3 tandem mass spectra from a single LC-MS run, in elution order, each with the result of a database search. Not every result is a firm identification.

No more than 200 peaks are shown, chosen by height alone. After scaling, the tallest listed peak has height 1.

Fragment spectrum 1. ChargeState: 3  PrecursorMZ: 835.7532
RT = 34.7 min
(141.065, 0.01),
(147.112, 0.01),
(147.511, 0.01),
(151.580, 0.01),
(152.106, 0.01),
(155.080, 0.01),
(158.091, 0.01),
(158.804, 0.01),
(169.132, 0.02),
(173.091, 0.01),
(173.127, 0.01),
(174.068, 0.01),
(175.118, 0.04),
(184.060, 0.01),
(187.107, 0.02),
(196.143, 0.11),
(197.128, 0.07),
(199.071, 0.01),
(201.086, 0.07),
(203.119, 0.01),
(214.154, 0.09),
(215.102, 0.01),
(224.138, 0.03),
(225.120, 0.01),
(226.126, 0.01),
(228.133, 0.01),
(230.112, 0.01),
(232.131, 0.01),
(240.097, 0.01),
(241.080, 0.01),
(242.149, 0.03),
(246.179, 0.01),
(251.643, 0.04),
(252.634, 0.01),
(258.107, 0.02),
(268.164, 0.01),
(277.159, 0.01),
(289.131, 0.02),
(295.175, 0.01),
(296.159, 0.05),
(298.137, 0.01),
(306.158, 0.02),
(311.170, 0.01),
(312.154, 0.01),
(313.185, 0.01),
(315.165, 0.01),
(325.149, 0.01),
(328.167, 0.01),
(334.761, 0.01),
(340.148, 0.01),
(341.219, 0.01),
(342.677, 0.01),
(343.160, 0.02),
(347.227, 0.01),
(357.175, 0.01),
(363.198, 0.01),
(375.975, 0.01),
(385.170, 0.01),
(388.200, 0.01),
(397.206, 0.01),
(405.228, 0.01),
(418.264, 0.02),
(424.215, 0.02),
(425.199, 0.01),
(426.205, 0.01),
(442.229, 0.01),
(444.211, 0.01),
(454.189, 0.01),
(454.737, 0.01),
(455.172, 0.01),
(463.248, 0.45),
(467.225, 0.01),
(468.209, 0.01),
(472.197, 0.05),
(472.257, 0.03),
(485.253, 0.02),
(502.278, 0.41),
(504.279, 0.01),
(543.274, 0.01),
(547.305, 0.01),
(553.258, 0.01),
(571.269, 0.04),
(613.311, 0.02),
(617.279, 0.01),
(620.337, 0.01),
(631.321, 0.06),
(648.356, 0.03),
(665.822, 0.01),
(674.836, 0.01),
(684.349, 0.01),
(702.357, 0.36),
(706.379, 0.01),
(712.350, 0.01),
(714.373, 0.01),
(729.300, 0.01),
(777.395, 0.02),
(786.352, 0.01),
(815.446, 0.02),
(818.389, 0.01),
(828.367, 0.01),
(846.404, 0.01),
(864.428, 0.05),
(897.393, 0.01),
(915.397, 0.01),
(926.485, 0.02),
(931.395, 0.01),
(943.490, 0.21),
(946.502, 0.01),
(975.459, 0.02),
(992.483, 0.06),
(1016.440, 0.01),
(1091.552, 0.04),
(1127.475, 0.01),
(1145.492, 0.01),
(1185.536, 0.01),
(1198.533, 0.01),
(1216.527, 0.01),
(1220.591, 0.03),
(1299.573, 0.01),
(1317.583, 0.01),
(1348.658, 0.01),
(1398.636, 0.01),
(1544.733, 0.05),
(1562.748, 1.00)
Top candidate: none found
Neutral mass: 2504.238 Da

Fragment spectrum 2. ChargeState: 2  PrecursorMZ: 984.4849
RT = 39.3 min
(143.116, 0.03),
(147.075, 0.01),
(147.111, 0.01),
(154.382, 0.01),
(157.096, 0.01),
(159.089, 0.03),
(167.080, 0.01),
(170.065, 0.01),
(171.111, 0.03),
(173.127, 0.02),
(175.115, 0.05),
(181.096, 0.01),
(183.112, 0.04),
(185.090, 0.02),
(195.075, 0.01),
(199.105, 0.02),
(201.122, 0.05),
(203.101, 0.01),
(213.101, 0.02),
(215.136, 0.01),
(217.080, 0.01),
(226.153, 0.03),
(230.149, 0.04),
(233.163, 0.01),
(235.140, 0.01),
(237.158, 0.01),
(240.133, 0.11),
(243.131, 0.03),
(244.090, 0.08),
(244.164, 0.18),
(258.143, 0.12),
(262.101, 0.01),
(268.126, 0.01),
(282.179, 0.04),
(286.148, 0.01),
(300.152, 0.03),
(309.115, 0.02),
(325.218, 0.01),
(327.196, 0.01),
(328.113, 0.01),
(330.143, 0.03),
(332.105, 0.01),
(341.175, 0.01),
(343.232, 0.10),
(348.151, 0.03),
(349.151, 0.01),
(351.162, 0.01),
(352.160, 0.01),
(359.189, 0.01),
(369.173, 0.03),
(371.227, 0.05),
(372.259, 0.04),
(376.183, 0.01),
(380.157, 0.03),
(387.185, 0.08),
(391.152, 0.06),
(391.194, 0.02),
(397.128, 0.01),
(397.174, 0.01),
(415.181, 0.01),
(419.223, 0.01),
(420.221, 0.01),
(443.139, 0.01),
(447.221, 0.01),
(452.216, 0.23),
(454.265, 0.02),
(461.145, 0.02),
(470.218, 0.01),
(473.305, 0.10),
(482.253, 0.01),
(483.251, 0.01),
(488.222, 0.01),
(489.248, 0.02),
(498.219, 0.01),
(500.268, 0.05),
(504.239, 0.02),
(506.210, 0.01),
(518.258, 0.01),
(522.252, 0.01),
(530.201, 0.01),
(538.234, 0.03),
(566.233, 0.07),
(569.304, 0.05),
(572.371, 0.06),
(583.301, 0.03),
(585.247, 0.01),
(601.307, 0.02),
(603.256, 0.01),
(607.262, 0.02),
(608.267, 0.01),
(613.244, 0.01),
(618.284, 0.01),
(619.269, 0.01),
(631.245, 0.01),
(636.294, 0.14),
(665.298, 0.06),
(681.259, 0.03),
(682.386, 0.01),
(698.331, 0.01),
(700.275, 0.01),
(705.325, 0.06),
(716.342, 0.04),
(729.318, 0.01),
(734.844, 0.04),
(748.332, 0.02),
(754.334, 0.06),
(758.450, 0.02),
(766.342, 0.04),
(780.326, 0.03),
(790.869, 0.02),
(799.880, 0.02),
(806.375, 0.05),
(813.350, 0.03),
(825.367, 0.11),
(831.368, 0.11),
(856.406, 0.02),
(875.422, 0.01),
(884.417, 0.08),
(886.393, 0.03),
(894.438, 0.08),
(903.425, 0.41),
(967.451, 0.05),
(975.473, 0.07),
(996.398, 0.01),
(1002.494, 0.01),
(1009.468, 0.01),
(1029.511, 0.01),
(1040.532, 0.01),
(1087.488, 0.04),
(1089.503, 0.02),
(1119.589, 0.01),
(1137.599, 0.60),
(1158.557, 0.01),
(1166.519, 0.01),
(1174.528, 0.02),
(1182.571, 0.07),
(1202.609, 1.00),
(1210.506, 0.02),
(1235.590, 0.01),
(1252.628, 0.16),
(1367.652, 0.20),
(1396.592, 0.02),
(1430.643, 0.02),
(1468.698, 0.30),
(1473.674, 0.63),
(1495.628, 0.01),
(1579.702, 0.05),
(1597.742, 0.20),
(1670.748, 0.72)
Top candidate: none found
Neutral mass: 1966.955 Da

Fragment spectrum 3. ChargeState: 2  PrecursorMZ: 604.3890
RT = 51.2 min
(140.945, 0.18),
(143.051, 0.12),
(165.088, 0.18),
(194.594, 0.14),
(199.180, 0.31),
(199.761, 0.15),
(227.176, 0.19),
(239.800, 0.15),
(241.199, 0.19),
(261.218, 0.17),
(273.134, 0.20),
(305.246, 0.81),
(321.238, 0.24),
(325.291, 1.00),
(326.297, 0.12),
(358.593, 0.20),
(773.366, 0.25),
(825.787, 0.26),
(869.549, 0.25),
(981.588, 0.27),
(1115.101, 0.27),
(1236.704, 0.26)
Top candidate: no confident match
Neutral mass: 1206.763 Da

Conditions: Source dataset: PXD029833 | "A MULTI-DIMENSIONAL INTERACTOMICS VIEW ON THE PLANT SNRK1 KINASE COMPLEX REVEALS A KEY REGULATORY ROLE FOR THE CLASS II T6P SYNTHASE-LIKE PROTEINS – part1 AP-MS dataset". Taxonomy: Arabidopsis thaliana. Proteins were cut into peptides with trypsin.